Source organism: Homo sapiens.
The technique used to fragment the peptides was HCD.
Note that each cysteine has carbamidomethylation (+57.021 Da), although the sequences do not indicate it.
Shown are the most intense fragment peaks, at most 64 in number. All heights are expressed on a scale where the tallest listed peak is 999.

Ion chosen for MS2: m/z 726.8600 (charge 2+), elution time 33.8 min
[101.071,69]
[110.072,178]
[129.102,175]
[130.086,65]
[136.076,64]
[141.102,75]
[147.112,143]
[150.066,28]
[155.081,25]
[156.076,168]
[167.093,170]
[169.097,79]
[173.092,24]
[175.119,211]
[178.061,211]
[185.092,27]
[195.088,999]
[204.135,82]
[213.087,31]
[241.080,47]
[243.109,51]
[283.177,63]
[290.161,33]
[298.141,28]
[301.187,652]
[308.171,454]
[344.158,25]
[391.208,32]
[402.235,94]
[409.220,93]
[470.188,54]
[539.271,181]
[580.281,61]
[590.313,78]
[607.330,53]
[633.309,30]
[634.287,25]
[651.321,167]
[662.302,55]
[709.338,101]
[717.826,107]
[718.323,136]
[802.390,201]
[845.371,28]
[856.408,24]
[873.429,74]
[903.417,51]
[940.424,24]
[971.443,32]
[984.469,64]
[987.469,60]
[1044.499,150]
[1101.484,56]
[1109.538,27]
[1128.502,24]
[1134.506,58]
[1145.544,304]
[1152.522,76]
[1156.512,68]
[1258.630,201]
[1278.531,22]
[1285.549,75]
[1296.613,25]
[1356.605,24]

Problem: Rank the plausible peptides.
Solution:
1. GHLTGNAPDSTTPGK (confidence 99%)

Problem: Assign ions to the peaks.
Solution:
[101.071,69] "?"
[110.072,178] "Imm-H"
[129.102,175] "y1-H2O"
[130.086,65] "y1-NH3"
[136.076,64] "?"
[141.102,75] "AP-CO internal"
[147.112,143] "y1"
[150.066,28] "?"
[155.081,25] "PG internal"
[156.076,168] "?"
[167.093,170] "a2"
[169.097,79] "AP internal"
[173.092,24] "?"
[175.119,211] "?"
[178.061,211] "?"
[185.092,27] "PD-CO internal"
[195.088,999] "b2"
[204.135,82] "y2"
[213.087,31] "PD internal"
[241.080,47] "?"
[243.109,51] "GNA internal"
[283.177,63] "y3-H2O"
[290.161,33] "b3-H2O"
[298.141,28] "?"
[301.187,652] "y3"
[308.171,454] "b3"
[344.158,25] "TGNA internal"
[391.208,32] "b4-H2O"
[402.235,94] "y4"
[409.220,93] "b4"
[470.188,54] "?"
[539.271,181] "?"
[580.281,61] "b6"
[590.313,78] "y6"
[607.330,53] "?"
[633.309,30] "b7-H2O"
[634.287,25] "b7-NH3"
[651.321,167] "b7"
[662.302,55] "?"
[709.338,101] "?"
[717.826,107] "?"
[718.323,136] "?"
[802.390,201] "y8"
[845.371,28] "?"
[856.408,24] "y9-NH3"
[873.429,74] "y9"
[903.417,51] "?"
[940.424,24] "?"
[971.443,32] "?"
[984.469,64] "?"
[987.469,60] "y10"
[1044.499,150] "y11"
[1101.484,56] "?"
[1109.538,27] "?"
[1128.502,24] "?"
[1134.506,58] "b12-H2O"
[1145.544,304] "y12"
[1152.522,76] "b12"
[1156.512,68] "?"
[1258.630,201] "y13"
[1278.531,22] "?"
[1285.549,75] "?"
[1296.613,25] "?"
[1356.605,24] "?"

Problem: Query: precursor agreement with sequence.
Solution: With a calculated m/z of 726.8575, the error comes to +3.4 ppm.